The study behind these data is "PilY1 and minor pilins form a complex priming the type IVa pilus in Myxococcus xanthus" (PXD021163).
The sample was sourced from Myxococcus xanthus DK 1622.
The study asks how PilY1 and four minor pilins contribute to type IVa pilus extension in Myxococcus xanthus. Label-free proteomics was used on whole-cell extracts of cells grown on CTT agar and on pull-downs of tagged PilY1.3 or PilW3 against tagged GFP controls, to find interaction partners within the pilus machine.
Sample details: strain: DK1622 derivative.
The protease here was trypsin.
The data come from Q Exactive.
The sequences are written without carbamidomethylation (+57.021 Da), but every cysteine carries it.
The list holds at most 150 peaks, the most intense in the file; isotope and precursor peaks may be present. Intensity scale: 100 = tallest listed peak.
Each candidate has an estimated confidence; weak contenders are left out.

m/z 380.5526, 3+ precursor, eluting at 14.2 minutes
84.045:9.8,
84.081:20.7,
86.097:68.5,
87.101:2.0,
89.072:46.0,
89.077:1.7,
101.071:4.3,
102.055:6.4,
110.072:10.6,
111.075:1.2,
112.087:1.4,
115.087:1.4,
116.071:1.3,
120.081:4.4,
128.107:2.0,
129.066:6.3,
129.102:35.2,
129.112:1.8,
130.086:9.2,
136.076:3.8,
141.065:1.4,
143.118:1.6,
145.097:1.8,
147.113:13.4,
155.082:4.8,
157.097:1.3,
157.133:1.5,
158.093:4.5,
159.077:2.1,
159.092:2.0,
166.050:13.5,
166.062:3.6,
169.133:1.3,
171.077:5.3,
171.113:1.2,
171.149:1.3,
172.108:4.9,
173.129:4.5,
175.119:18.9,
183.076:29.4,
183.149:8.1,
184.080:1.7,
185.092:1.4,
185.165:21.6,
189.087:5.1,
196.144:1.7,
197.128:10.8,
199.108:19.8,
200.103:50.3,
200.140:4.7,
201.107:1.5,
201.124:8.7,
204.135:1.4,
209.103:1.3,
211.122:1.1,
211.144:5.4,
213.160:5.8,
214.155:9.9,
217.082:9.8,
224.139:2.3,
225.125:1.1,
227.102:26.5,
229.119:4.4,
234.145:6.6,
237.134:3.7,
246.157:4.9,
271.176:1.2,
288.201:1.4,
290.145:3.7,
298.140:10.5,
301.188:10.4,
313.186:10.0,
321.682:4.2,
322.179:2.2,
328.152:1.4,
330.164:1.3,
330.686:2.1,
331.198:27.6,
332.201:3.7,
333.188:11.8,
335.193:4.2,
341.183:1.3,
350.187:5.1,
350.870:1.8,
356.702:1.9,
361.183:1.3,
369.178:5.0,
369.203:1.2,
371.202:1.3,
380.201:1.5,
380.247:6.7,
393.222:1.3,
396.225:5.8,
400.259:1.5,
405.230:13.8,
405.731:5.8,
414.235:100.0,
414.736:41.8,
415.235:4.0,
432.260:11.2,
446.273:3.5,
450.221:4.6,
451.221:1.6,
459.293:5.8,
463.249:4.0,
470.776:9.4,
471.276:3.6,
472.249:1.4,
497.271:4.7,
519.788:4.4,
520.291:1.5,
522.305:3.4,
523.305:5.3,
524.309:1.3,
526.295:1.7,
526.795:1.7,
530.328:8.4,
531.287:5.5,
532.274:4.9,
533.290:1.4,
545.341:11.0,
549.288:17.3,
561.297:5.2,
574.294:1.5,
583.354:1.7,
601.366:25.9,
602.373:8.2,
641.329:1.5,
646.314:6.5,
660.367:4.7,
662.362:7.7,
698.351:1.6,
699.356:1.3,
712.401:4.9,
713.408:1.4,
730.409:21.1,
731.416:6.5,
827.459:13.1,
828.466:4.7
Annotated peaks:
147.113: y1
234.145: y2
331.198: y3
459.293: y4
530.328: y5
601.366: y6
301.188: y6++
730.409: y7
827.459: y8
414.235: y8++
470.776: y9++
200.103: b2
313.186: b3
405.230: b8++
497.271: b10++
129.102: y1-H2O
130.086: y1-NH3
157.097: y3-H2O++
583.354: y6-H2O
712.401: y7-H2O
356.702: y7-H2O++
526.295: y10-NH3++
183.076: b2-NH3
396.225: b8-H2O++
172.108: a2
183.149: int. LP-CO
185.092: int. PS
199.108: int. PE-CO
200.140: int. AK
211.144: int. LP
227.102: int. PE
271.176: int. AAK
298.140: int. PEA
369.178: int. PEAA
84.045: imm(E-H2O)
84.081: imm(K-NH3)
86.097: imm(L/I)
101.071: imm(Q)
102.055: imm(E)
87.101: imm(L/I) 13C
184.080: b2-NH3 13C
201.107: b2 13C
332.201: y3 13C
405.731: b8++ 13C
414.736: y8++ 13C
415.235: y8++ 13C2
471.276: y9++ 13C
526.795: y10-NH3++ 13C
602.373: y6 13C
713.408: y7-H2O 13C
731.416: y7 13C
828.466: y8 13C
Call: AQLPEAAKPSK - firm, 99%
PTMs: none; Precursor mass error: +1.2 ppm; Intensity explained: 63%; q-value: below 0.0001; Taxon: Myxococcus xanthus; Observed mass: 1138.636 Da; Order taken from the database: A1-Q2